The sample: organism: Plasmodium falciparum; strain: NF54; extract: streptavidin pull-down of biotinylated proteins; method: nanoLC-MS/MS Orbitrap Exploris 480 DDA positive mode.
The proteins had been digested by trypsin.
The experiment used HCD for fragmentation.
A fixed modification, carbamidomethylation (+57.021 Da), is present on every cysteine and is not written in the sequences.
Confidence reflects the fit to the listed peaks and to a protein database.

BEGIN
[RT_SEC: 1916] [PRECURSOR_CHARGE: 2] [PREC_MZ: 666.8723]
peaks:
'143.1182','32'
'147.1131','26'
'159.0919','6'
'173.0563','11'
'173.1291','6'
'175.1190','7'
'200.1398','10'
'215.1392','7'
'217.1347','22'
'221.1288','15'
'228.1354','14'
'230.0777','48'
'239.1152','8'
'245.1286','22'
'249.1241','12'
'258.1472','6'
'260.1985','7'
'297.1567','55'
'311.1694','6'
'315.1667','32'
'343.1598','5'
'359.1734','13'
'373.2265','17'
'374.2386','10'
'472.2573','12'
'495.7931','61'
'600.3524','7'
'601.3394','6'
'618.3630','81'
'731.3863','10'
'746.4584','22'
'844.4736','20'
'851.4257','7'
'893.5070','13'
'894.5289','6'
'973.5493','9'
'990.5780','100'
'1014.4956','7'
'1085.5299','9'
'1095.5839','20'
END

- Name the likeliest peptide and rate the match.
  GDGIPFKPFNIK (confidence 0.99)

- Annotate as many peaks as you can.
  147.11: y1+, 173.06: b2+, 200.14: NI-CO internal, 217.13: PF-CO internal, 228.14: NI internal, 230.08: b3+, 245.13: PF internal, 260.20: y2+, 315.17: a4+, 343.16: b4+, 359.17: PFN internal, 373.23: PFK internal, 374.24: y3+, 472.26: PFNI internal, 495.79: y8++, 601.34: y5-NH3+, 618.36: y5+, 731.39: PFKPFN internal, 746.46: y6+, 973.55: y8-NH3+, 990.58: y8+

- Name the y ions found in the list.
  y1, y2, y3, y5, y6 and y8.

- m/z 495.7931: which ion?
  The peak at m/z 495.7931 belongs to y8++, i.e. the last 8 residues (PFKPFNIK), charge 2+.